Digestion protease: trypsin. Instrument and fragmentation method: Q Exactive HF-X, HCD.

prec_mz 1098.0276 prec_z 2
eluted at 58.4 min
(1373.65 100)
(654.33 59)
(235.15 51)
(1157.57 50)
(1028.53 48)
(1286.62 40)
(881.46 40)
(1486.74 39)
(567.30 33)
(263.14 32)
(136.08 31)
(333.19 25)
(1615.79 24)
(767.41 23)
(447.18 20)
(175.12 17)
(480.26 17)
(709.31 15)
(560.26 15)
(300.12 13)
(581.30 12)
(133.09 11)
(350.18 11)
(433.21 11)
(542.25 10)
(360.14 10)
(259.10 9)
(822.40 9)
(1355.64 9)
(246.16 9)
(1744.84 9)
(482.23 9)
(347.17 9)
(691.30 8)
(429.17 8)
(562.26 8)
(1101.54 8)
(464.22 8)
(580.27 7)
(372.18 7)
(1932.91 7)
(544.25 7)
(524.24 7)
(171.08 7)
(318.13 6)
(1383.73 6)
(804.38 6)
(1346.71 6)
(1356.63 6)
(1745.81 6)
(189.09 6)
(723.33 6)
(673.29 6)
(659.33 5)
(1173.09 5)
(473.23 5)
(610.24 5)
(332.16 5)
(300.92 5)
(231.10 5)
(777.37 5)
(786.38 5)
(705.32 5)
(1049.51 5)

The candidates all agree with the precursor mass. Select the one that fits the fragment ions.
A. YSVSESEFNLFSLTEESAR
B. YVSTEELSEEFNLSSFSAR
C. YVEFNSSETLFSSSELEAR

Choose B, YVSTEELSEEFNLSSFSAR. Matched b and y ions per candidate: 4 for A, 20 for B and 4 for C.

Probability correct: 0.99
What each peak is:
* 136.08 = imm. Y
* 171.08 = internal ST-18
* 175.12 = y1
* 189.09 = internal ST
* 231.10 = internal TE
* 235.15 = a2
* 246.16 = y2
* 259.10 = internal EE
* 263.14 = b2
* 300.12 = internal STE-18
* 318.13 = internal STE
* 332.16 = b3-18
* 333.19 = y3
* 350.18 = b3
* 360.14 = internal TEE
* 372.18 = internal EEL
* 433.21 = b4-18
* 447.18 = internal STEE
* 473.23 = internal TEEL
* 480.26 = y4
* 562.26 = b5-18
* 567.30 = y5
* 580.27 = b5
* 654.33 = y6
* 691.30 = b6-18
* 709.31 = b6
* 767.41 = y7
* 804.38 = b7-18
* 822.40 = b7
* 881.46 = y8
* 1028.53 = y9
* 1157.57 = y10
* 1286.62 = y11
* 1355.64 = y12-18
* 1356.63 = y12-17
* 1373.65 = y12
* 1486.74 = y13
* 1615.79 = y14
* 1744.84 = y15
* 1932.91 = y17